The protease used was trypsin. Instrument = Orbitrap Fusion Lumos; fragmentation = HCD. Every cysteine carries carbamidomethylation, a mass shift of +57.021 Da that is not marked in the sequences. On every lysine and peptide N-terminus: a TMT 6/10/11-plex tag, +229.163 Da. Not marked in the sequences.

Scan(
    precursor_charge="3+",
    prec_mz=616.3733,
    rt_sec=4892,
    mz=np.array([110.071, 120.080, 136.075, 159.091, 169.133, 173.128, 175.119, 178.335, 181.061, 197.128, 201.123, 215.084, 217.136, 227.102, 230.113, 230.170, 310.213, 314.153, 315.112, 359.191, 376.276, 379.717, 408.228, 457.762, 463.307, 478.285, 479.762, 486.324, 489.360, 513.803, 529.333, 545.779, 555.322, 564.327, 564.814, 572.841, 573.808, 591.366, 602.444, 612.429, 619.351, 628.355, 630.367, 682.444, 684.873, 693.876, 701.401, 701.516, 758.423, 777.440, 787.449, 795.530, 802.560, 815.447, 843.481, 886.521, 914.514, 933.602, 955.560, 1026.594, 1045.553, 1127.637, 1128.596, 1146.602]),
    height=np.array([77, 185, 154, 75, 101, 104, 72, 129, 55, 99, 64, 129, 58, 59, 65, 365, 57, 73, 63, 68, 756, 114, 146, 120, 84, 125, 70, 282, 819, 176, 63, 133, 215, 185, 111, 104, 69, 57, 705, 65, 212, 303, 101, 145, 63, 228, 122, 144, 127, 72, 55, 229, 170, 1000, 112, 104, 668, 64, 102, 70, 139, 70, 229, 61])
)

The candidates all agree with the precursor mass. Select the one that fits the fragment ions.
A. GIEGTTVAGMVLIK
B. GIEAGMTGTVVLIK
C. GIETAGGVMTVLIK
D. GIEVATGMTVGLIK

Selected: C, GIETAGGVMTVLIK.

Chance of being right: 99%
Annotation:
ion	m/z
int. TV-CO	173.128
int. TV	201.123
int. TAG	230.113
whole tag	230.170
y1	376.276
y2	489.360
y3	602.444
b4	630.367
b5	701.401
y4	701.516
b6	758.423
a7	787.449
y5	802.560
b7	815.447
a8	886.521
b8	914.514
y6	933.602
b9	1045.553
b10-H2O	1128.596
b10	1146.602